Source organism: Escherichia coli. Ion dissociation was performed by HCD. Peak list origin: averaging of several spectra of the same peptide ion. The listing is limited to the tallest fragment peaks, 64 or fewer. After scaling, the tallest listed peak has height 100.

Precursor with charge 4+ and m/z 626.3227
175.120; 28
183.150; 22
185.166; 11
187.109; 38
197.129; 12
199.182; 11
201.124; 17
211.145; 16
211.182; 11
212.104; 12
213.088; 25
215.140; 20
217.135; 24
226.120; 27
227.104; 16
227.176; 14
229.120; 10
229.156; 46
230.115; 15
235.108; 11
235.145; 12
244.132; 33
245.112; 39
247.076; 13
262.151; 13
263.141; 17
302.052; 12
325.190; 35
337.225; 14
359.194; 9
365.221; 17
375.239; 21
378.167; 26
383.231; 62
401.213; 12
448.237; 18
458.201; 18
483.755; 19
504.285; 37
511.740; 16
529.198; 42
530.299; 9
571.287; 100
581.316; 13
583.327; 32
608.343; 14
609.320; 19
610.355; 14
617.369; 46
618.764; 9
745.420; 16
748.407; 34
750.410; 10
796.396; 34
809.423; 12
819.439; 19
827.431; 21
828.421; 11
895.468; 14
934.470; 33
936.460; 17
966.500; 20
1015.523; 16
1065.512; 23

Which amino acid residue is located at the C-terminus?
R, arginine.

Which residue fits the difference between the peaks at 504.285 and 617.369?
Gap of 113.084 observed, consistent with residue mass 113.084 for leucine or isoleucine (L/I).

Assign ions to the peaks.
y1 +R at 175.120; y2 +S at 262.151; y3 +L at 375.239; y4 +E at 504.285; y5 +L at 617.369; y6 +M at 748.407; y7 +A at 819.439; y8 +D at 934.470; y9 +M at 1065.512; b4 at 458.201; b5 +I at 571.287; b7 +PQ at 796.396; b8 +V at 895.468; b8 2+ at 448.237; b9 +A at 966.500; b9 2+ at 483.755; PQV internal at 325.190; TASV internal at 359.194; PQVALT internal at 610.355

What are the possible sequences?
{"RDDAIPQVALTASVMDAMLELSR": "99%"}

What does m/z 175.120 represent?
At m/z 175.120 the ion is y1, which denotes the last residue (R), charge 1+.

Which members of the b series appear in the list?
b4, b5, b7, b8 and b9.

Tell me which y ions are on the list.
y1, y2, y3, y4, y5, y6, y7, y8 and y9.